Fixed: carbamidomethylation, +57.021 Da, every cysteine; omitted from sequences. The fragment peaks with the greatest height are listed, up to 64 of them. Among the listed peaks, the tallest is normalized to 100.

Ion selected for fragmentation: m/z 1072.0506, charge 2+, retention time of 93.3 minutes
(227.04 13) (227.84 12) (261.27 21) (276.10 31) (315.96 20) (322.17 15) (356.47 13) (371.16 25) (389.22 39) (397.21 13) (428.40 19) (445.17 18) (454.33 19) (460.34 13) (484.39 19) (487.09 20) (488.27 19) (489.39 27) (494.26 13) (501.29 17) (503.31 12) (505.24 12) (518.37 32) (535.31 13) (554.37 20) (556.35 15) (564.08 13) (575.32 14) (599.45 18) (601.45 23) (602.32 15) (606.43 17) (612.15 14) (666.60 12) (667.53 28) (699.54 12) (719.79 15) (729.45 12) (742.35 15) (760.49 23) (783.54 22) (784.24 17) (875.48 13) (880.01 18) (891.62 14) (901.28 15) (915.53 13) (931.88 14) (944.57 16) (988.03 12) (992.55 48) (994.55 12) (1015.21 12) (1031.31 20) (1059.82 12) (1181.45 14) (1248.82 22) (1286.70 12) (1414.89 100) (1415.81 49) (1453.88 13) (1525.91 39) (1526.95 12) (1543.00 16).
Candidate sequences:
#1 IFQVLQPEEEAVEIQEGGK [high]
PTMs: none
Mass error: +1.0 ppm
Matched intensity: 26%
Bond coverage: 5 of 18
Protein match: Transcription termination/antitermination protein NusG (nusG, Q9RSS6)
Measured neutral mass: 2142.087 Da
Peak assignments: y3 or b2 261.27, b3 389.22, a4 460.34, y5-NH3 501.29, y5 518.37, b5 601.45, b6 729.45, y7 760.49, y13 1414.89, y13 isotope 1415.81

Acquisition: The proteins were cleaved with trypsin. The method of fragmentation was HCD. Fragment m/z values are accurate only to about 0.5.